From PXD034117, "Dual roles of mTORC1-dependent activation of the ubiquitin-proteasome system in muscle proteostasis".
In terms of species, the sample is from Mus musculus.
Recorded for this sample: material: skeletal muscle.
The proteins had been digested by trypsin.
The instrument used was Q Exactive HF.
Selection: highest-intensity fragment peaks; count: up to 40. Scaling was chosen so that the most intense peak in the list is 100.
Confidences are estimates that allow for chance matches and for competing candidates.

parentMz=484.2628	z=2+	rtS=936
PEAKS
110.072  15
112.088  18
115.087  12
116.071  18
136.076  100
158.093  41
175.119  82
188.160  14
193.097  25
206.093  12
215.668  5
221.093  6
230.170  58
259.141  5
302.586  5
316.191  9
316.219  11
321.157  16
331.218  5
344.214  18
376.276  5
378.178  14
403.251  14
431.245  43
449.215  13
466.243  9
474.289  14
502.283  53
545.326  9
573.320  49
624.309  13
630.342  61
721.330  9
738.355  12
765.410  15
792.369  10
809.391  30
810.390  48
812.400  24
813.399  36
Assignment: [TMT6plex]-NSAAGYR - 0.99
Modifications: a TMT 6/10/11-plex tag on the N-terminus | Backbone bonds with an ion: 6 of 6 | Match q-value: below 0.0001 | Taxon: Mus musculus | Order taken from the database: none
Peaks accounted for:
175.119	y1
466.243	y4
624.309	y6
344.214	b1
431.245	b2
502.283	b3
573.320	b4
630.342	b5
158.093	y1-NH3
321.157	y2-NH3
378.178	y3-NH3
449.215	y4-NH3
316.219	a1
403.251	a2
474.289	a3
545.326	a4
193.097	internal GY-CO
221.093	internal GY
112.088	R-NH3 immonium
136.076	Y immonium
230.170	intact tag